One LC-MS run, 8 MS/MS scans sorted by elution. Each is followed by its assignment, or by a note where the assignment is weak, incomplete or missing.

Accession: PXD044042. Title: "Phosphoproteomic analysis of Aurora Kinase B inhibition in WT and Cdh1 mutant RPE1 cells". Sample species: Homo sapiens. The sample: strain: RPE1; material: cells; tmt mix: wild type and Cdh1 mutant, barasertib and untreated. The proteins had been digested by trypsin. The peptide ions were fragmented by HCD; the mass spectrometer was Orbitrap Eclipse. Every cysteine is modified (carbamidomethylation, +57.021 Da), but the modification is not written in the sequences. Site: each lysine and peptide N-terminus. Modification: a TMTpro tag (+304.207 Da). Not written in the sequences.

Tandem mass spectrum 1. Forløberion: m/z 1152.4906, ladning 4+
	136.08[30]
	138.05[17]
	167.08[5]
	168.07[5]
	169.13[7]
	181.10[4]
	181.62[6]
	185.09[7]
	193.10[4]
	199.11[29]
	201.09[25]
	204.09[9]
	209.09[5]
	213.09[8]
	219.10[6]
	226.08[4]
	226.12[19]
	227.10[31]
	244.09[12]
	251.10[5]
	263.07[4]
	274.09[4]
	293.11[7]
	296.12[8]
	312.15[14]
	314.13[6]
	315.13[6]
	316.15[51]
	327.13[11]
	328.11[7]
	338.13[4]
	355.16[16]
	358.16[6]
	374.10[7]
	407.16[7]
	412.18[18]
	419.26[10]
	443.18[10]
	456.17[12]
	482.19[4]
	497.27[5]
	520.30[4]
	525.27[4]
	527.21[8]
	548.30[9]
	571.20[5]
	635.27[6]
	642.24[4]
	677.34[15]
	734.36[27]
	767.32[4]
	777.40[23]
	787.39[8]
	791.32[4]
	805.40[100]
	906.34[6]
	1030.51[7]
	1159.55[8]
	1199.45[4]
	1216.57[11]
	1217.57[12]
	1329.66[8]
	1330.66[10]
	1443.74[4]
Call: NEEGAPQEGILEDMPVDPDNEAYEM[Oxidation]PSEEGYQDYEPEA
Match probability: 45%
Other contenders: NEEGAPQEGILEDM[Oxidation]PVDPDNEAYEMPSEEGYQDYEPEA - 45%
Assignments under the best match:
| m/z | ion |
|---|---|
| 219.10 | y2 |
| 316.15 | y3 |
| 419.26 | b1 |
| 548.30 | b2 |
| 677.34 | b3 |
| 734.36 | b4 |
| 805.40 | b5 |
| 1030.51 | b7 |
| 1159.55 | b8 |
| 1216.57 | b9 |
| 1329.66 | b10 |
| 201.09 | y2-H2O |
| 787.39 | b5-H2O |
| 520.30 | a2 |
| 777.40 | a5 |
| 167.08 | int(PS-H2O) |
| 185.09 | int(PS) |
| 199.11 | int(EP-CO) |
| 209.09 | int(EP-H2O) |
| 213.09 | int(DP) |
| 226.08 | int(NE-H2O) |
| 226.12 | int(PQ) |
| 227.10 | int(EP) |
| 244.09 | int(NE) |
| 293.11 | int(YE) |
| 296.12 | int(PSE-H2O) |
| 312.15 | int(PVD) |
| 314.13 | int(PSE) |
| 315.13 | int(QEG) |
| 327.13 | int(PDN) |
| 328.11 | int(DPD) |
| 355.16 | int(PQE) |
| 358.16 | int(LED) |
| 407.16 | int(YQD) |
| 412.18 | int(PQEG) |
| 443.18 | int(PSEE) |
| 456.17 | int(PDNE) |
| 525.27 | int(PQEGI) |
| 527.21 | int(PDNEA) |
| 136.08 | imm Y |
| 1217.57 | b9+i |
| 1330.66 | b10+i |

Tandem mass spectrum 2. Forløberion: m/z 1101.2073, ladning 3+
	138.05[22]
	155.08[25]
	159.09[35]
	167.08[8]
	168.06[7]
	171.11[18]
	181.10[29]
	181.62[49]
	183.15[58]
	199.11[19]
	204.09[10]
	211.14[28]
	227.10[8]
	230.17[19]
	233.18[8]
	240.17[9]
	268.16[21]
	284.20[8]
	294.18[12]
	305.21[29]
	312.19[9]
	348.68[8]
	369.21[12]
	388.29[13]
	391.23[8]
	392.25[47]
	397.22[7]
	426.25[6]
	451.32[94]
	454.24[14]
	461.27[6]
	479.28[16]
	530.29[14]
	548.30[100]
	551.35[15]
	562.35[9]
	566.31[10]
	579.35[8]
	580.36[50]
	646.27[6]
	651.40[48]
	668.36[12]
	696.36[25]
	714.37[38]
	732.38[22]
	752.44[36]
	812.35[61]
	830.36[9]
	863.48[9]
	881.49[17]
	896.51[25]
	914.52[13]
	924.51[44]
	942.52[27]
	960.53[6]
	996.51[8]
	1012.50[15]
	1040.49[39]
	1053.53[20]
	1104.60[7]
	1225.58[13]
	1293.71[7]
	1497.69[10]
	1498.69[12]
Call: SSS[Phospho]PSPLPTLGPLWGTNGDGDETAEK
Match probability: 85%
Other contenders: SSSPS[Phospho]PLPTLGPLWGTNGDGDETAEK - 10%
Assignments under the best match:
| m/z | ion |
|---|---|
| 451.32 | y1 |
| 580.36 | y2 |
| 651.40 | y3 |
| 752.44 | y4 |
| 881.49 | y5 |
| 996.51 | y6 |
| 1053.53 | y7 |
| 1225.58 | y9 |
| 1497.69 | y12 |
| 392.25 | b1 |
| 479.28 | b2 |
| 646.27 | b3 |
| 830.36 | b5 |
| 1040.49 | b7 |
| 562.35 | y2-H2O |
| 863.48 | y5-H2O |
| 461.27 | b2-H2O |
| 548.30 | b3-H3PO4 |
| 732.38 | b5-H3PO4 |
| 812.35 | b5-H2O |
| 942.52 | b7-H3PO4 |
| 1012.50 | a7 |
| 155.08 | int(GP) |
| 171.11 | int(LG) |
| 181.10 | int(PT-H2O) |
| 183.15 | int(PL-CO) |
| 199.11 | int(PT) |
| 211.14 | int(PL) |
| 268.16 | int(LGP) |
| 294.18 | int(LPT-H2O) |
| 312.19 | int(LPT) |
| 369.21 | int(PTLG) |
| 397.22 | int(PLW) |
| 454.24 | int(GPLW) |
| 579.35 | int(PLPTLG) |
| 159.09 | imm W |
| 305.21 | intact tag |
| 1498.69 | y12+i |

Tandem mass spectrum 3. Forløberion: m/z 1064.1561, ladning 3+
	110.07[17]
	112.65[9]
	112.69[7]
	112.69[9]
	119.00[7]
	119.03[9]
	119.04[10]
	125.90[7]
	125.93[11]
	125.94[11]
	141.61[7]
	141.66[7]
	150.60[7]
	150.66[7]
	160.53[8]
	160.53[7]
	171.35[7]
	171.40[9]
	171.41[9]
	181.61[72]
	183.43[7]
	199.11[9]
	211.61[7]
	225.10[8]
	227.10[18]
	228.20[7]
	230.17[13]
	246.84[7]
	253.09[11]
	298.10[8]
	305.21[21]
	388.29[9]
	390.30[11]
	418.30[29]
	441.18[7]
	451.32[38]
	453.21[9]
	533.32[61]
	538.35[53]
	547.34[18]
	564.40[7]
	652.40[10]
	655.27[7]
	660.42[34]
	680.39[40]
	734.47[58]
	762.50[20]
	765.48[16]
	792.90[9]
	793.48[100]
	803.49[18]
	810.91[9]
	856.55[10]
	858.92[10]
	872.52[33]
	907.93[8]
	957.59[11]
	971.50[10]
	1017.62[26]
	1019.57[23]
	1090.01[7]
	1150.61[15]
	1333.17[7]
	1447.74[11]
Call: LDFLPEMM[Oxidation]VDHCSLNS[Phospho]S[Phospho]PVSK
Match probability: 60%
Other contenders: LDFLPEMM[Oxidation]VDHCS[Phospho]LNSS[Phospho]PVSK - 40%
Assignments under the best match:
| m/z | ion |
|---|---|
| 451.32 | y1 |
| 538.35 | y2 |
| 734.47 | y4 |
| 418.30 | b1 |
| 533.32 | b2 |
| 680.39 | b3 |
| 793.48 | b4 |
| 1019.57 | b6 |
| 1150.61 | b7 |
| 803.49 | y5-H3PO4 |
| 872.52 | b5-H2O |
| 1447.74 | b10-CH4SO |
| 390.30 | a1 |
| 652.40 | a3 |
| 765.48 | a4 |
| 199.11 | int(PE-CO) |
| 225.10 | int(DH-CO) |
| 227.10 | int(PE) |
| 253.09 | int(DH) |
| 298.10 | int(HC) |
| 110.07 | imm H |
| 305.21 | intact tag |

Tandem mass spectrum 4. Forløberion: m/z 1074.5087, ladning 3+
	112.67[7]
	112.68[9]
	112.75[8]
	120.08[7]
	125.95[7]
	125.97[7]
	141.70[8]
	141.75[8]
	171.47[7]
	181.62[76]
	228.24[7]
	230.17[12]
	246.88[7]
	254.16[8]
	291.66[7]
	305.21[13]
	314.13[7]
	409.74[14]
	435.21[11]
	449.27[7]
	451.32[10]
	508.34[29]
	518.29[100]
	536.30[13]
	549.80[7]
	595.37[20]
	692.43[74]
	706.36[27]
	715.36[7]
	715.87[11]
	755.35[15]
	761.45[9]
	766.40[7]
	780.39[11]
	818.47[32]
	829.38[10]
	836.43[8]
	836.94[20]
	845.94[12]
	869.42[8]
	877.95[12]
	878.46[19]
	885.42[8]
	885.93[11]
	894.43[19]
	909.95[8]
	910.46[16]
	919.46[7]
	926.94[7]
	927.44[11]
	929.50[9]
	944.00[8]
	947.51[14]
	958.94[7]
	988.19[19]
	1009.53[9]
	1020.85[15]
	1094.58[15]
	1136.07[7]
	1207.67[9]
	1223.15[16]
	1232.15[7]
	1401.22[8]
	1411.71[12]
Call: SGS[Phospho]PRPTEPTDFLM[Oxidation]LFEGS[Phospho]PSGK
Match probability: 98%
Assignments:
| m/z | ion |
|---|---|
| 451.32 | y1 |
| 508.34 | y2 |
| 595.37 | y3 |
| 692.43 | y4 |
| 449.27 | b2 |
| 869.42 | b5 |
| 435.21 | b5^2 |
| 755.35 | b11^2 |
| 885.42 | b13^2 |
| 958.94 | b14^2 |
| 761.45 | y5-H3PO4 |
| 818.47 | y6-H3PO4 |
| 409.74 | y6-H3PO4^2 |
| 947.51 | y7-H3PO4 |
| 1094.58 | y8-H3PO4 |
| 1207.67 | y9-H3PO4 |
| 518.29 | b3-H3PO4 |
| 549.80 | b8-H3PO4^2 |
| 1411.71 | b11-H3PO4 |
| 706.36 | b11-H3PO4^2 |
| 836.43 | b13-H3PO4^2 |
| 909.95 | b14-H3PO4^2 |
| 254.16 | int(PR) |
| 314.13 | int(PTD) |
| 120.08 | imm F |
| 305.21 | intact tag |
| 885.93 | b13^2+i |
| 910.46 | b14-H3PO4^2+i |

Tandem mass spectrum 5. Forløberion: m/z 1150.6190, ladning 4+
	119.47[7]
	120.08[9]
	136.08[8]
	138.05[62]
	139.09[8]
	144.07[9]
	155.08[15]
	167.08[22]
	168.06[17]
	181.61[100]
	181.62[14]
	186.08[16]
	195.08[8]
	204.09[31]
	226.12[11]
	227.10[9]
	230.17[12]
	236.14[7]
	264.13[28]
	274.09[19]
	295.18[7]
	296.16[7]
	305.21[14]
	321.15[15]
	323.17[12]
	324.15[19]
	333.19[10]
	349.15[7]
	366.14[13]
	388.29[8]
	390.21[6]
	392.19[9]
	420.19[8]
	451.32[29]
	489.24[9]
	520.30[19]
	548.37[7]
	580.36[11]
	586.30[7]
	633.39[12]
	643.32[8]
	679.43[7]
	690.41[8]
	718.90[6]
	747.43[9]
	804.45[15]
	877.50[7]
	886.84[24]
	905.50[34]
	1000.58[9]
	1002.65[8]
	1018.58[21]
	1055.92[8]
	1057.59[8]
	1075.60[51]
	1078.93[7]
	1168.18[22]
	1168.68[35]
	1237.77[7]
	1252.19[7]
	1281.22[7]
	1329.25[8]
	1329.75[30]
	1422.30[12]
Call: GGTLGGGTLGPPSPPGAPS[Phospho]PPEPGGEIELVFRPHPLLVEK
Match probability: 50%
Other contenders: GGTLGGGTLGPPS[Phospho]PPGAPSPPEPGGEIELVFRPHPLLVEK - 40%
Assignments under the best match:
| m/z | ion |
|---|---|
| 451.32 | y1 |
| 580.36 | y2 |
| 679.43 | y3 |
| 1002.65 | y6 |
| 1329.25 | y21^2 |
| 520.30 | b3 |
| 633.39 | b4 |
| 690.41 | b5 |
| 747.43 | b6 |
| 804.45 | b7 |
| 905.50 | b8 |
| 1018.58 | b9 |
| 1075.60 | b10 |
| 1000.58 | b9-H2O |
| 1057.59 | b10-H2O |
| 877.50 | a8 |
| 226.12 | int(PGA) |
| 323.17 | int(PPGA) |
| 324.15 | int(PPE) |
| 120.08 | imm F |
| 305.21 | intact tag |

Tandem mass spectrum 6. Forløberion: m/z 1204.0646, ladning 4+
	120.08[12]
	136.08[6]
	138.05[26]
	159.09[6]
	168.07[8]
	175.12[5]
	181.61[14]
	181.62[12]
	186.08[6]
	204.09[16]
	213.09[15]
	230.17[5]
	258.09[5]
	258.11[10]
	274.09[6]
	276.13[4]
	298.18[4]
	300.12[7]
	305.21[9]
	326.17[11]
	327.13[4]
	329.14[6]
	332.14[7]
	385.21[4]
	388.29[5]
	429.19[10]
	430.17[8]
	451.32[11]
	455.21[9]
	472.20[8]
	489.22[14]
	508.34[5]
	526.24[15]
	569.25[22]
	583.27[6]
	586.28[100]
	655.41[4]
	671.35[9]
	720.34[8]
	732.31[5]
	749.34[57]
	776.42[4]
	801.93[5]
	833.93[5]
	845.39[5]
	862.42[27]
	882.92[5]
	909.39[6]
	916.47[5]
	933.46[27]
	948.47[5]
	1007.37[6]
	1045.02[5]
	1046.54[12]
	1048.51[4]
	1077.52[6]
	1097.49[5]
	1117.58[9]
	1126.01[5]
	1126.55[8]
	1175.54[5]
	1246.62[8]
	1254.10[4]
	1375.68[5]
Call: M[Oxidation]S[Phospho]DSADKPIDNDAEGVWSPDIEQSFQEALAIYPPCGR
Match probability: 50%
Other contenders: M[Oxidation]SDS[Phospho]ADKPIDNDAEGVWSPDIEQSFQEALAIYPPCGR - 35%
Assignments under the best match:
| m/z | ion |
|---|---|
| 175.12 | y1 |
| 489.22 | y4 |
| 586.28 | y5 |
| 749.34 | y6 |
| 862.42 | y7 |
| 933.46 | y8 |
| 1046.54 | y9 |
| 1117.58 | y10 |
| 1246.62 | y11 |
| 1007.37 | b6 |
| 720.34 | b7^2 |
| 882.92 | b10^2 |
| 1097.49 | b14^2 |
| 1126.01 | b15^2 |
| 1175.54 | b16^2 |
| 472.20 | y4-NH3 |
| 569.25 | y5-NH3 |
| 732.31 | y6-NH3 |
| 845.39 | y7-NH3 |
| 909.39 | b6-H3PO4 |
| 1375.68 | b7-CH4SO |
| 671.35 | b7-H3PO4^2 |
| 776.42 | b9-H3PO4^2 |
| 833.93 | b10-H3PO4^2 |
| 948.47 | b12-H3PO4^2 |
| 1048.51 | b14-H3PO4^2 |
| 1126.55 | b16-H3PO4^2 |
| 213.09 | int(PD) |
| 258.09 | int(PC) |
| 258.11 | int(EQ) |
| 276.13 | int(FQ) |
| 300.12 | int(SPD) |
| 326.17 | int(PID) |
| 329.14 | int(QEA) |
| 385.21 | int(EALA) |
| 455.21 | int(PDIE) |
| 583.27 | int(PDIEQ) |
| 120.08 | imm F |
| 136.08 | imm Y |
| 159.09 | imm W |
| 305.21 | intact tag |

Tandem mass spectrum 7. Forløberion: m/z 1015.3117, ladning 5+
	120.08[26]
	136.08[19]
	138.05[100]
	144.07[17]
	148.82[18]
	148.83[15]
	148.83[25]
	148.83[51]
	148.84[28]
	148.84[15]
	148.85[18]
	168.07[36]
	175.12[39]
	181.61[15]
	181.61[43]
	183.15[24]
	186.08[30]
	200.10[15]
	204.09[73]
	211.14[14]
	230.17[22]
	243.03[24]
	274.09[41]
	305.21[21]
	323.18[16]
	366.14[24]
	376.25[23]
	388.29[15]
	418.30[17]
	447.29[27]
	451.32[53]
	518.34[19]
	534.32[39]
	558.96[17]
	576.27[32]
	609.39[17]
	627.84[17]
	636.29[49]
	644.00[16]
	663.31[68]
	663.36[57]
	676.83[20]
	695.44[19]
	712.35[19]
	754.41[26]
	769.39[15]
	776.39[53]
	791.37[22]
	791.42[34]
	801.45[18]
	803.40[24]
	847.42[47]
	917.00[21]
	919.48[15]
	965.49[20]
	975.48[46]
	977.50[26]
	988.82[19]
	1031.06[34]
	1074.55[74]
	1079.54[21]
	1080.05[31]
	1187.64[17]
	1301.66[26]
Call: AASEQQADTSGGDS[Phospho]PKDESKPPFSYAQLIVQAISSAQDR
Match probability: 40%
Other contenders: AASEQQADT[Phospho]SGGDSPKDESKPPFSYAQLIVQAISSAQDR - 15%; AASEQQADTS[Phospho]GGDSPKDESKPPFSYAQLIVQAISSAQDR - 15%; AASEQQADTSGGDSPKDESKPPFS[Phospho]YAQLIVQAISSAQDR - 10%; anything else - 20%
Assignments under the best match:
| m/z | ion |
|---|---|
| 175.12 | y1 |
| 576.27 | y5 |
| 663.31 | y6 |
| 776.39 | y7 |
| 847.42 | y8 |
| 975.48 | y9 |
| 1074.55 | y10 |
| 1187.64 | y11 |
| 376.25 | b1 |
| 447.29 | b2 |
| 534.32 | b3 |
| 663.36 | b4 |
| 791.42 | b5 |
| 919.48 | b6 |
| 120.08 | imm F |
| 136.08 | imm Y |
| 305.21 | intact tag |

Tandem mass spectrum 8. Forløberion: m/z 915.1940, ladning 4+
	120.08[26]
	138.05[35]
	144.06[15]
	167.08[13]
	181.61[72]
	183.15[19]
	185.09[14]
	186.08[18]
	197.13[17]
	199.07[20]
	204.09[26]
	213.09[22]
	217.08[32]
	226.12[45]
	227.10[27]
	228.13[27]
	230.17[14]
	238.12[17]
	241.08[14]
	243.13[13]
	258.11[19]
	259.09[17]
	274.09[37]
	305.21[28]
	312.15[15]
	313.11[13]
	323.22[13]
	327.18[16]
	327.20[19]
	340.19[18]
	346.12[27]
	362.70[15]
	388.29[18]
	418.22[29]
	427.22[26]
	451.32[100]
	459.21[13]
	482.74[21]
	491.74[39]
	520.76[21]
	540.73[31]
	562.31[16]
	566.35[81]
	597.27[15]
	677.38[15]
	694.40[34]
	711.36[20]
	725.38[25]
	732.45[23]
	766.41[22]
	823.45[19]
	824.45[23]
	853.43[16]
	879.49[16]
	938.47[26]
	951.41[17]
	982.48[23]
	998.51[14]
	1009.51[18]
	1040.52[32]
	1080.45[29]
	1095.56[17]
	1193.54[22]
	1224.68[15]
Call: STS[Phospho]YQELSEELVQVVENSELADEQDK
Match probability: 50%
Other contenders: ST[Phospho]SYQELSEELVQVVENSELADEQDK - 25%; S[Phospho]TSYQELSEELVQVVENSELADEQDK - 10%
Assignments under the best match:
| m/z | ion |
|---|---|
| 451.32 | y1 |
| 566.35 | y2 |
| 694.40 | y3 |
| 823.45 | y4 |
| 938.47 | y5 |
| 1009.51 | y6 |
| 951.41 | b5 |
| 1080.45 | b6 |
| 1193.54 | b7 |
| 677.38 | y3-NH3 |
| 562.31 | b3-H3PO4 |
| 725.38 | b4-H3PO4 |
| 853.43 | b5-H3PO4 |
| 982.48 | b6-H3PO4 |
| 1095.56 | b7-H3PO4 |
| 327.20 | int(VQV) |
| 346.12 | int(SEE) |
| 459.21 | int(ELSE) |
| 305.21 | intact tag |